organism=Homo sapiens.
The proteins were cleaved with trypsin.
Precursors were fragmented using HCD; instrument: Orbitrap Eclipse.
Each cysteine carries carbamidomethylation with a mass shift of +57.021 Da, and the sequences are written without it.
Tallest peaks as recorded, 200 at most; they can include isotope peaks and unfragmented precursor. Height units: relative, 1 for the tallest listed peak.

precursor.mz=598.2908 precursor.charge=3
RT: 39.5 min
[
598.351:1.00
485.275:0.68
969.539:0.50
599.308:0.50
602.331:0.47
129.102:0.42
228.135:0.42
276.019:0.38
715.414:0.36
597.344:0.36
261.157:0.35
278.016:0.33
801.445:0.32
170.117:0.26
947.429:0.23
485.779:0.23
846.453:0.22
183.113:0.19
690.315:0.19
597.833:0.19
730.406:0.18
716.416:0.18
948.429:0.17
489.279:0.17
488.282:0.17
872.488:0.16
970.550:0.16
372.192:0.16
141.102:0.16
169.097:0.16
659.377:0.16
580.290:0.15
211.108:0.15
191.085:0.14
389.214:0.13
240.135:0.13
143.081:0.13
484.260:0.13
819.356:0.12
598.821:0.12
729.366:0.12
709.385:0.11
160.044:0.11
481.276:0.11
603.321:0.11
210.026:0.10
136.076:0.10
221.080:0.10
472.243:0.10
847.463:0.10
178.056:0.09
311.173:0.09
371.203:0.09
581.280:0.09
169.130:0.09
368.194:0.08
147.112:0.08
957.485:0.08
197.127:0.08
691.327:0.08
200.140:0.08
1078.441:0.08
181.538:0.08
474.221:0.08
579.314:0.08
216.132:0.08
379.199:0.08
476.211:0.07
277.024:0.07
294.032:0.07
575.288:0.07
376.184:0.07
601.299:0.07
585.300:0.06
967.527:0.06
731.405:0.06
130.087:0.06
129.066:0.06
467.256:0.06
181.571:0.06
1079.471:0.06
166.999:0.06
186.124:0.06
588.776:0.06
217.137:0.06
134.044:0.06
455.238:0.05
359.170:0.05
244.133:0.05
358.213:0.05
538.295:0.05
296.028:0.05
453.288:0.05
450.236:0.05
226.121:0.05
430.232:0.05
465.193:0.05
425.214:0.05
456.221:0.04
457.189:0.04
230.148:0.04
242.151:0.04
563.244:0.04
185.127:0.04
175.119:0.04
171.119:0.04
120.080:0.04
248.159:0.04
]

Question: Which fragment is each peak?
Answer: 147.112 -> y(1) | 261.157 -> y(2) | 389.214 -> y(3) | 488.282 -> y(4) | 602.331 -> y(5) | 715.414 -> y(6) | 358.213 -> y(6) 2+ | 846.453 -> y(7) | 476.211 -> b(4) | 575.288 -> b(5) | 690.315 -> b(6) | 819.356 -> b(7) | 947.429 -> b(8) | 474.221 -> b(8) 2+ | 1078.441 -> b(9) | 129.102 -> y(1)-H2O | 130.087 -> y(1)-NH3 | 244.133 -> y(2)-NH3 | 371.203 -> y(3)-H2O | 372.192 -> y(3)-NH3 | 585.300 -> y(5)-NH3 | 957.485 -> y(8)-NH3 | 191.085 -> a(2) | 456.221 -> internal NVQN | 472.243 -> internal KEVD | 716.416 -> y(6) isotope | 847.463 -> y(7) isotope | 948.429 -> b(8) isotope

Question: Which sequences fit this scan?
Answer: SMKEVDEQMLNVQNK (0.99)

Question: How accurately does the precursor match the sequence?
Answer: With a calculated m/z of 598.2904, the error comes to +0.6 ppm.

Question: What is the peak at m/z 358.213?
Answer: m/z 358.213 is y(6) 2+: the last 6 residues (LNVQNK), charge 2+.

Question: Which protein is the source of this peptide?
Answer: Tubulin beta-4B chain (TUBB4B, P68371), residues 322 to 336 (not unique: other genes encoding it, 3).

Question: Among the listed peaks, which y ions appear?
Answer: y1, y2, y3, y4, y5, y6 and y7.